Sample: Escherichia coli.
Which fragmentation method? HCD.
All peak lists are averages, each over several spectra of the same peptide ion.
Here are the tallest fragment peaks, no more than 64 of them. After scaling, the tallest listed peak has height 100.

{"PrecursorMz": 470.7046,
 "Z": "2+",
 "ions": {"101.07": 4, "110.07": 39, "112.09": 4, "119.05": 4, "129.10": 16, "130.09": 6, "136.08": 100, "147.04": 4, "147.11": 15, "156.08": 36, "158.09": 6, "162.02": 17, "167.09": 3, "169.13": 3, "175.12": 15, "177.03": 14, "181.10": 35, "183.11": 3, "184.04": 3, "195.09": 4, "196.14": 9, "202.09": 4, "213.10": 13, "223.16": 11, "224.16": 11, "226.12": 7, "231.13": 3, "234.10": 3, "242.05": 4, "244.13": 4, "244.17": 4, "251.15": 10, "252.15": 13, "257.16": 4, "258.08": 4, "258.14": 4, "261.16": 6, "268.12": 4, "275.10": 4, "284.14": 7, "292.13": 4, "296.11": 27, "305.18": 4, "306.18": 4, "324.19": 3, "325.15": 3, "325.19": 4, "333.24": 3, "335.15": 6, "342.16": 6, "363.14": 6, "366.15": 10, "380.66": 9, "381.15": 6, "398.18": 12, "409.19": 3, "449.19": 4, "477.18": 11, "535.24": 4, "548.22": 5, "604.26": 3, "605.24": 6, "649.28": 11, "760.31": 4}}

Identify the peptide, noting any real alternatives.
YQGGHNAGH [99%]

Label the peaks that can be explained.
136.08 imm(Y), 110.07 imm(H), 156.08 y1, 213.10 y2, 398.18 y4, 649.28 y7, 366.15 internal GGHN, 380.66 y8-NH3^2, 284.14 y3, 381.15 y4-NH3, 195.09 y2-H2O, 760.31 y8-NH3, 292.13 b2, 101.07 imm(Q), 535.24 y5, 268.12 y5^2, 275.10 b2-NH3, 325.15 y7^2

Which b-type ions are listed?
b2.

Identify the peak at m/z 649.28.
m/z 649.28, ion y7, the last 7 residues (GGHNAGH), charge 1+.

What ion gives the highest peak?
Ion imm(Y) is the peak at m/z 136.08: the immonium ion of tyrosine.

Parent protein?
Adenylosuccinate synthetase (purA, P0A7D4), residues 34 to 42.